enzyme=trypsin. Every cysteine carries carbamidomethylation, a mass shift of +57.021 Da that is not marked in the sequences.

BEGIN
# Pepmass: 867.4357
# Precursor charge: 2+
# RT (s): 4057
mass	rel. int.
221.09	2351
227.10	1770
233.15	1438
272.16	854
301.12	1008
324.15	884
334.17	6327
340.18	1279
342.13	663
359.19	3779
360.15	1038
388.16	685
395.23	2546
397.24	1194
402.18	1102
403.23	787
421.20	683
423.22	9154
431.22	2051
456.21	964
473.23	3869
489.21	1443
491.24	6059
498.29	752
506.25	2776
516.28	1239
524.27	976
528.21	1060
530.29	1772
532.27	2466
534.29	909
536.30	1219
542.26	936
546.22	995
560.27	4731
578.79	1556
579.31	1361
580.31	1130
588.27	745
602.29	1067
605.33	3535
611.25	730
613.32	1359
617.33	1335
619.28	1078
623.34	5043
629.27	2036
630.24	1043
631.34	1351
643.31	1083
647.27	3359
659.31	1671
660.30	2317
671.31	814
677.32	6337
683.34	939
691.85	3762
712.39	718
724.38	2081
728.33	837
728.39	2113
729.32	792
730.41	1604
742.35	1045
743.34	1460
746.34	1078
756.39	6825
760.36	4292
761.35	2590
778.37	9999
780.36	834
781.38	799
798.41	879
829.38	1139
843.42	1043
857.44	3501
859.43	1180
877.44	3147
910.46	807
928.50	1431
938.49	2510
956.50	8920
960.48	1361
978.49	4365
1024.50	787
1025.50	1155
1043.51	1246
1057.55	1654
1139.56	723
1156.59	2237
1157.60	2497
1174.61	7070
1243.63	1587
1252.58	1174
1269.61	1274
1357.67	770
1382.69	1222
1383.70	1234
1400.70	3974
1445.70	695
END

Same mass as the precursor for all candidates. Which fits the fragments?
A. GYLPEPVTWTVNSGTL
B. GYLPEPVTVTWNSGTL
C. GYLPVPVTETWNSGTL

Answer: B

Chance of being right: 0.99
Peak labels:
| m/z | ion |
|---|---|
| 221.09 | b2 |
| 227.10 | internal-PE |
| 233.15 | y2 |
| 272.16 | y3-H2O |
| 301.12 | internal-WN |
| 324.15 | internal-PEP |
| 334.17 | b3 |
| 340.18 | internal-LPE |
| 359.19 | y4-H2O |
| 360.15 | internal-NSGT |
| 388.16 | internal-WNS |
| 403.23 | a4 |
| 423.22 | internal-PEPV |
| 431.22 | b4 |
| 473.23 | y5-H2O |
| 489.21 | internal-TWNS |
| 491.24 | y5 |
| 498.29 | internal-PVTVT |
| 524.27 | internal-PEPVT |
| 532.27 | a5 |
| 542.26 | b5-H2O |
| 560.27 | b5 |
| 623.34 | internal-PEPVTV |
| 659.31 | y6-H2O |
| 660.30 | y6-NH3 |
| 677.32 | y6 |
| 728.39 | a7 |
| 756.39 | b7 |
| 760.36 | y7-H2O |
| 761.35 | y7-NH3 |
| 778.37 | y7 |
| 857.44 | b8 |
| 859.43 | y8-H2O |
| 877.44 | y8 |
| 928.50 | a9 |
| 938.49 | b9-H2O |
| 956.50 | b9 |
| 960.48 | y9-H2O |
| 978.49 | y9 |
| 1057.55 | b10 |
| 1156.59 | y11-H2O |
| 1157.60 | y11-NH3 |
| 1174.61 | y11 |
| 1243.63 | b11 |
| 1357.67 | b12 |
| 1382.69 | y13-H2O |
| 1383.70 | y13-H2O M+1 |
| 1400.70 | y13 |